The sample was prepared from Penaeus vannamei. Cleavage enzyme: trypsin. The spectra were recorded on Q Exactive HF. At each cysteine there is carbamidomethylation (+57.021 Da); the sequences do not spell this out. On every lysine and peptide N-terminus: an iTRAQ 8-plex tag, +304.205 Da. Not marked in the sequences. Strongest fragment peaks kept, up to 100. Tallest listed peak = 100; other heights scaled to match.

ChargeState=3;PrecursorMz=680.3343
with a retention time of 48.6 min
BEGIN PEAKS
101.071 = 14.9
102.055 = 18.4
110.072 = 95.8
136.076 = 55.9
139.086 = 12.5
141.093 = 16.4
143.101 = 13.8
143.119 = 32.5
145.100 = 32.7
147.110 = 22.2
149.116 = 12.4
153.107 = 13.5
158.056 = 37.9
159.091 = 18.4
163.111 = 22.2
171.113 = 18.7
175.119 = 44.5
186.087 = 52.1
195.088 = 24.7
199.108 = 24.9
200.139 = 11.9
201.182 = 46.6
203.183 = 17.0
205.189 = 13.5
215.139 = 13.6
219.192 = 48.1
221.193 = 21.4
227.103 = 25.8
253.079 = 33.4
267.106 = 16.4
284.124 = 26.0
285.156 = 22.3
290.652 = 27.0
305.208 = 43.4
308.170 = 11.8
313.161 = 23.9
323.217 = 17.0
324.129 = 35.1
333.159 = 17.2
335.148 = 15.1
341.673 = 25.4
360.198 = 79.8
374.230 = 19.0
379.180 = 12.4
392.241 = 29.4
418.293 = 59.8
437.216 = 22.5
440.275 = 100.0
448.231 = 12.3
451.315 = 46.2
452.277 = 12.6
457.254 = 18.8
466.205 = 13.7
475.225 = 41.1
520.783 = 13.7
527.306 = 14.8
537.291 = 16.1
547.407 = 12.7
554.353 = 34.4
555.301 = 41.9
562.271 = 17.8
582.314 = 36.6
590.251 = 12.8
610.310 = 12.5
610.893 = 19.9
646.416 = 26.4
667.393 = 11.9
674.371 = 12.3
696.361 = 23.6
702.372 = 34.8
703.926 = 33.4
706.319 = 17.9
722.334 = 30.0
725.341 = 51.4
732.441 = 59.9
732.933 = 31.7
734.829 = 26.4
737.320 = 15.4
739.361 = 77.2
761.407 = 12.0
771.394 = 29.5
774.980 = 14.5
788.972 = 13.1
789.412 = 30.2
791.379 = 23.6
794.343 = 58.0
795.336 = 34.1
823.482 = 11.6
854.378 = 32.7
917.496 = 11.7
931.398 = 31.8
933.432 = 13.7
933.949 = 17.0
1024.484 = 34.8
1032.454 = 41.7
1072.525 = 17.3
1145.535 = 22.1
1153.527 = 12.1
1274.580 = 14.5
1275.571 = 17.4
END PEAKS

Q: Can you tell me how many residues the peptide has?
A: 14 amino acid residues.

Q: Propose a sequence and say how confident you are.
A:
#1 SYFSPEGLEYNLCR (confidence 99%)

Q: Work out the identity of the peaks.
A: imm. E = 102.055, imm. Y = 136.076, y1 = 175.119, y2 = 335.148, b1 = 392.241, y3 = 448.231, y7-H2O++ = 475.225, a2 = 527.306, b2-H2O = 537.291, b2 = 555.301, y4 = 562.271, a3 = 674.371, b3 = 702.372, y5 = 725.341, a4 = 761.407, b4-H2O = 771.394, b4 = 789.412, y6 = 854.378, y8 = 1024.484, b7 = 1072.525, y9 = 1153.527

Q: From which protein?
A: Glucosylceramidase (C7M84_016509, A0A423SN09), residues 456 to 469 (other genes whose proteins hold it: 1).